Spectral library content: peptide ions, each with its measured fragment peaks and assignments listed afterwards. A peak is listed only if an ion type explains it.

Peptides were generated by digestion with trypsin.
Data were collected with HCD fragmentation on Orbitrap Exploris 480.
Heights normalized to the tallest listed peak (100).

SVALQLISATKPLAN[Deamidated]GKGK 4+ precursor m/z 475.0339
159.113;100 a2
586.834;81 y12++
129.102;77 y1-H2O
785.449;76 y8
187.107;34 b2
157.133;28 int(AL-CO)
643.376;26 y13++
101.071;21 Imm-Q
230.149;19 a3
699.919;19 y14++
313.187;18 int(ALQ)
258.145;18 b3
242.149;16 int(LQ)
185.128;16 int(AL)
499.288;15 b5
504.280;14 y5
543.317;13 y11++
755.437;13 y15-NH3++
763.951;13 y15++
577.827;10 y12-H2O++
612.374;10 b6
393.229;10 y8++
389.256;10 y4
147.113;10 y1
487.245;9 y5-NH3
371.231;9 b4
226.155;9 int(KP)
575.312;9 y6
Estimated confidence: 95%

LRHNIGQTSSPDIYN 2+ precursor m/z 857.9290
653.828;100 b12++
710.370;59 b13++
1094.570;37 b10
1306.648;34 b12
791.901;31 b14++
296.124;27 y2
1419.735;26 b13
621.288;25 y5
136.076;22 Imm-Y
849.420;22 p-NH3++
634.379;17 b5
819.459;15 b7
1076.560;14 b10-H2O
326.171;13 int(PDI)
213.087;13 int(PD)
1007.534;11 b9
538.783;11 b10-H2O++
133.061;10 y1
848.928;10 p-H2O++
547.787;10 b10++
920.508;9 b8
270.192;8 b2
1066.579;7 a10
645.317;7 b12-NH3++
279.097;7 y2-NH3
701.859;7 b13-NH3++
644.822;6 b12-H2O++
489.233;6 int(PDIY)
708.318;6 y6
521.294;6 b4
110.071;5 Imm-H
277.154;5 int(IY)
783.394;5 b14-NH3++
Estimated confidence: 99%